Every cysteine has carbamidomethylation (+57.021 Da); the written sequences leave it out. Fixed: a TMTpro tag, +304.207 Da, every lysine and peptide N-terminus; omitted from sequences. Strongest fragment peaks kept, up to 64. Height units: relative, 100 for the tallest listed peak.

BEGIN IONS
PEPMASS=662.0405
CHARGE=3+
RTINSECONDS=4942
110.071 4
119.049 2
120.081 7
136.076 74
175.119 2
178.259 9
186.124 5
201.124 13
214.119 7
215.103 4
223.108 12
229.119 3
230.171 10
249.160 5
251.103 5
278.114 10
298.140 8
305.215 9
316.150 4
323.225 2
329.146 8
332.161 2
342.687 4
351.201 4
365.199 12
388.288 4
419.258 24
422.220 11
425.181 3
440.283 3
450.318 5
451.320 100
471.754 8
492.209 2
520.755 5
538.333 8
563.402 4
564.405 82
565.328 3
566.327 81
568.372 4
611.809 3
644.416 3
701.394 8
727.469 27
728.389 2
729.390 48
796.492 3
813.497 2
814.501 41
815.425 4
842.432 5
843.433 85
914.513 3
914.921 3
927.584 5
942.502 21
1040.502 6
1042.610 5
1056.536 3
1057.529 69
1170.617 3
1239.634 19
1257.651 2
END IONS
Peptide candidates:
1. NFYNVDISYLK (prob. 99%)
Modifications: only the fixed ones | Elemental formula: C81[13C]14H144N16[15N]4O25 | Calculated mass: 1983.0963 Da | Precursor error: +1.7 ppm | Protein: Cathepsin B (Ctsb, P10605) | Measured neutral mass: 1983.100 Da | Residues the ladder does not order: none
Marked peaks: 120.081 [immonium F]; 136.076 [immonium Y]; 186.124 [int(NV-28)]; 201.124 [int(IS)]; 214.119 [int(NV)]; 215.103 [int(VD)]; 223.108 [int(SY-28)]; 229.119 [int(DI)]; 251.103 [int(SY)]; 278.114 [int(YN)]; 298.140 [int(DIS-18)]; 305.215 [whole tag]; 316.150 [int(DIS)]; 329.146 [int(NVD)]; 419.258 [b1]; 425.181 [int(FYN)]; 451.320 [y1]; 492.209 [int(YNVD)]; 538.333 [a2]; 564.405 [y2]; 566.327 [b2]; 701.394 [a3]; 727.469 [y3]; 729.390 [b3]; 796.492 [y4-18]; 814.501 [y4]; 843.433 [b4]; 914.513 [a5]; 927.584 [y5]; 942.502 [b5]; 1040.502 [b6-17]; 1042.610 [y6]; 1057.529 [b6]; 1170.617 [b7]; 1239.634 [b8-18]; 1257.651 [b8]

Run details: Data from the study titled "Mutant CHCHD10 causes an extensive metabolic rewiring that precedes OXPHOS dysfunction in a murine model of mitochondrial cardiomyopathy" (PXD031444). Derived from Mus musculus. The sample: material: heart. Proteolytic enzyme: trypsin. Instrument = Orbitrap Fusion Lumos; fragmentation = HCD.